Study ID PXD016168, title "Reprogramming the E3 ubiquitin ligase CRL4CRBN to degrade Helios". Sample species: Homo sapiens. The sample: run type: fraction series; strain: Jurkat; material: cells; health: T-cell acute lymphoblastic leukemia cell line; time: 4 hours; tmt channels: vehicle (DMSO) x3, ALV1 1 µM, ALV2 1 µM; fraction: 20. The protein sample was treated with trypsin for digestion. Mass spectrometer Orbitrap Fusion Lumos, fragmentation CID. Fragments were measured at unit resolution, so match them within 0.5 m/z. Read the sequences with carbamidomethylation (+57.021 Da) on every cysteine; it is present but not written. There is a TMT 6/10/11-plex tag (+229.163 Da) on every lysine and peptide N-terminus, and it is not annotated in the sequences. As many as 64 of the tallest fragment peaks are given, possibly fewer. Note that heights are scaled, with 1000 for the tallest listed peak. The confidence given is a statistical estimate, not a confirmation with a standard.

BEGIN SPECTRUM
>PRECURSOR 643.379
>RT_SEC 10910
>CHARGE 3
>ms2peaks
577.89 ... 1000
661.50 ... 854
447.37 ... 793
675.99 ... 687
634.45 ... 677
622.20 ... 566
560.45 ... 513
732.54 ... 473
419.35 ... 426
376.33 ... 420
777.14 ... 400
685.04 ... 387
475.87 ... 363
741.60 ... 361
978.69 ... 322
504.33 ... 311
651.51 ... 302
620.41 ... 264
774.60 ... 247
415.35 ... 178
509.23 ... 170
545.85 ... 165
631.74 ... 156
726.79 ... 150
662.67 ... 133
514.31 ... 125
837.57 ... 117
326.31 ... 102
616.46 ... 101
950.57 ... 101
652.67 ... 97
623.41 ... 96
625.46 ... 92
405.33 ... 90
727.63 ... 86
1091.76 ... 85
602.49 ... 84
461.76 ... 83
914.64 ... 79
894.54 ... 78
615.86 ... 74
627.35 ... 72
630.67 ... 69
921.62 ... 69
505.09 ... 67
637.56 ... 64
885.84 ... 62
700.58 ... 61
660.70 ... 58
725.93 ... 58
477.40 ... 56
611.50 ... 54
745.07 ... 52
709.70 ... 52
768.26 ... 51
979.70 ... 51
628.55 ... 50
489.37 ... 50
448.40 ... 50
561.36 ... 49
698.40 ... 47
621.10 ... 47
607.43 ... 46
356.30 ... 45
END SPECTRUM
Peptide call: NLGHWLGM(ox)ITLAK, probability 99%
Formula: C83[13C]8H148N20[15N]2O21S; Explained intensity: 74%; Bond coverage: 10 of 12; From protein: CCR4-NOT transcription complex subunit 1 (CNOT1, A5YKK6); Position in protein: 1194-1206; Organism: Homo sapiens; Neutral mass: 1927.115 Da
Peaks accounted for: 326.31 = b4++; 376.33 = y1; 419.35 = b5++; 447.37 = y2; 448.40 = y2 iso1; 461.76 = y6++; 475.87 = b6++; 504.33 = b7++; 514.31 = b3; 560.45 = y3; 561.36 = y3 iso1; 577.89 = b8++; 625.46 = b9-H2O++; 634.45 = b9++; 651.51 = b4; 652.67 = b4 iso1; 661.50 = y4; 662.67 = y4 iso1; 675.99 = b10-H2O++; 685.04 = b10++; 732.54 = b11-H2O++; 741.60 = b11++; 774.60 = y5; 777.14 = b12++; 837.57 = b5; 921.62 = y6; 950.57 = b6; 978.69 = y7; 979.70 = y7 iso1; 1091.76 = y8